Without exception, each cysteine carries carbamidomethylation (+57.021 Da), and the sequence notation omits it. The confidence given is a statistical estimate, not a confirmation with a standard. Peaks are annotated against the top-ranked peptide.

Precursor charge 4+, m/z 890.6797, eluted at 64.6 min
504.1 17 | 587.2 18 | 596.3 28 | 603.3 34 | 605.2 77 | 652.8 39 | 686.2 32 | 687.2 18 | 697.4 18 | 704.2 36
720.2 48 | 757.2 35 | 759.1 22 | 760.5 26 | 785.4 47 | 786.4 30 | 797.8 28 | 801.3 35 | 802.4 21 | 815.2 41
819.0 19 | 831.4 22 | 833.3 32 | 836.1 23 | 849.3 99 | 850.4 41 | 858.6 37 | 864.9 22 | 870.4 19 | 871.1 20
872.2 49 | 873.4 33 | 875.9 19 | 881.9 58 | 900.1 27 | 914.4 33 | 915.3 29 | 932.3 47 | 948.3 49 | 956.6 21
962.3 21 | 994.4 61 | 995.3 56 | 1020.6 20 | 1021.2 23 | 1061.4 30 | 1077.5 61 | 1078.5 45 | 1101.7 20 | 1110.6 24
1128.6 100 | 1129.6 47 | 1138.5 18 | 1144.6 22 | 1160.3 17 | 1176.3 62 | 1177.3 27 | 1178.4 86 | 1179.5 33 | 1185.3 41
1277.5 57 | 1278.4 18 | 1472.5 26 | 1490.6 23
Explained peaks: 757.2 is y6 | 900.1 is y15++ | 956.6 is y16++ +I | 1020.6 is y17++ +Q | 1128.6 is y19++ +TD | 1185.3 is y20++ +I | 1101.7 is y28+++ | 1144.6 is y29+++ +E | 596.3 is b10++ | 881.9 is b15++ | 836.1 is b21+++ or y21+++ | 1138.5 is y10-H2O or y29-H2O+++
Putative IDs:
  KEGSSHNWQHITDQIGMFCFTGLKPEQVER, probability 0.90
Modified residues: only the fixed ones | Chemical formula: C155H235N45O48S2 | Share of listed intensity explained: 18% | Bond coverage: 8 of 29 | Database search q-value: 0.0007 | Measured neutral mass: 3558.690 Da | Order not shown by the fragments: G3-H10, T12-D13, G16-K24, P25-R30

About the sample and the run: The digest was prepared with trypsin. Ions fragmented via CID. Fragment masses are of low resolution, good to about 0.5 m/z.